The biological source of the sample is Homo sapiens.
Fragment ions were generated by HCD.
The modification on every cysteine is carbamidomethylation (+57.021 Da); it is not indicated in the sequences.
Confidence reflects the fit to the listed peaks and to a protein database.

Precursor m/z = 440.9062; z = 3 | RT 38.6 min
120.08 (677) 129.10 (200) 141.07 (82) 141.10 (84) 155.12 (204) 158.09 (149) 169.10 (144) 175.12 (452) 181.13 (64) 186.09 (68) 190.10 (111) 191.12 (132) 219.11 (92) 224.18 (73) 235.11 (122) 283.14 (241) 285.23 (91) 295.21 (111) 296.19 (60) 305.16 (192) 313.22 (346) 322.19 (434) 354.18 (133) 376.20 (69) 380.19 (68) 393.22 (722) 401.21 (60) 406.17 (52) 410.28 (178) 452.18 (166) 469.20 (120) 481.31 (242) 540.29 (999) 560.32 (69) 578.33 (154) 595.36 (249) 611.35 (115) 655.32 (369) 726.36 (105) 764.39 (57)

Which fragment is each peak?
{"y1": 175.12, "y2": 322.19, "y3": 393.22, "y4": 540.29, "y5": 655.32, "y6": 726.36, "b3": 313.22, "b4": 410.28, "b5": 481.31, "b6": 595.36, "y1-NH3": 158.09, "y2-NH3": 305.16, "y3-NH3": 376.20, "b2-H2O": 224.18, "b3-H2O": 295.21, "b3-NH3": 296.19, "b6-NH3": 578.33, "b8-NH3": 764.39, "a3": 285.23, "int AP-CO": 141.10, "int AP": 169.10, "int AN": 186.09, "int FA-CO": 191.12, "int FA": 219.11, "int PAN": 283.14, "int APAN": 354.18, "int PANAD": 469.20, "F immonium": 120.08}

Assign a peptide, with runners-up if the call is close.
KIAPANADFAFR, probability 0.99